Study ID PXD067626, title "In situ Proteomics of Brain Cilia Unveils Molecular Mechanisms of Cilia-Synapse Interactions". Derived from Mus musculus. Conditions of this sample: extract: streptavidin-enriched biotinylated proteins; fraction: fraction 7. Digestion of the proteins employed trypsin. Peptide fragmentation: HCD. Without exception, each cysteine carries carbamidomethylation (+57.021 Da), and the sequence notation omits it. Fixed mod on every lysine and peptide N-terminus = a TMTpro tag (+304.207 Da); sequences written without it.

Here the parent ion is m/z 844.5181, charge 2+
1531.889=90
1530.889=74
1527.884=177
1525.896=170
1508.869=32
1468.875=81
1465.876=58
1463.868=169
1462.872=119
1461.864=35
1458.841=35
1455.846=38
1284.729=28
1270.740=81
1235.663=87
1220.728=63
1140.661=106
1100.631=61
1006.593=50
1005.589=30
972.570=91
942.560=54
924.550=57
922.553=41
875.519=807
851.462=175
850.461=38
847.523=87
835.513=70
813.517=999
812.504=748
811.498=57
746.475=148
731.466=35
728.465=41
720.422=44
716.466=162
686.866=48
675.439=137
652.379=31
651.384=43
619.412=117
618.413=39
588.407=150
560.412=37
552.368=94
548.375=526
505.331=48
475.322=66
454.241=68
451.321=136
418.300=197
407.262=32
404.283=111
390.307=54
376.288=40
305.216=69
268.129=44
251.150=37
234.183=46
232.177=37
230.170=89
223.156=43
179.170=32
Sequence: IGLSAEPPAPK
How sure: firm
Elemental formula: C65[13C]14H132N14[15N]4O21
Calculated monoisotopic mass: 1687.0166 Da
Intensity explained: 56%
Backbone bonds with an ion: 10 of 10
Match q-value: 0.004
Protein: Microtubule-associated protein 2 (Map2, P20357)
Species: Mus musculus
Measured neutral mass: 1687.022 Da
Peptide ends: one end was not made by the enzyme
Explained peaks:
1531.889=90 (?)
1530.889=74 (?)
1527.884=177 (?)
1525.896=170 (?)
1508.869=32 (?)
1468.875=81 (?)
1465.876=58 (?)
1463.868=169 (?)
1462.872=119 (?)
1461.864=35 (?)
1458.841=35 (?)
1455.846=38 (?)
1284.729=28 (?)
1270.740=81 (y10)
1235.663=87 (?)
1220.728=63 (?)
1140.661=106 (b9)
1100.631=61 (y8)
1006.593=50 (?)
1005.589=30 (?)
972.570=91 (b7)
942.560=54 (y6)
924.550=57 (y6-H2O)
922.553=41 (?)
875.519=807 (b6)
851.462=175 (?)
850.461=38 (?)
847.523=87 (a6)
835.513=70 (precursor-H2O++)
813.517=999 (y5)
812.504=748 (?)
811.498=57 (?)
746.475=148 (b5)
731.466=35 (?)
728.465=41 (b5-H2O)
720.422=44 (?)
716.466=162 (y4)
686.866=48 (?)
675.439=137 (b4)
652.379=31 (?)
651.384=43 (?)
619.412=117 (y3)
618.413=39 (?)
588.407=150 (b3)
560.412=37 (a3)
552.368=94 (?)
548.375=526 (y2)
505.331=48 (?)
475.322=66 (b2)
454.241=68 (?)
451.321=136 (y1)
418.300=197 (b1)
407.262=32 (y5++)
404.283=111 (?)
390.307=54 (a1)
376.288=40 (?)
305.216=69 (cleaved tag)
268.129=44 (?)
251.150=37 (?)
234.183=46 (?)
232.177=37 (?)
230.170=89 (?)
223.156=43 (?)
179.170=32 (?)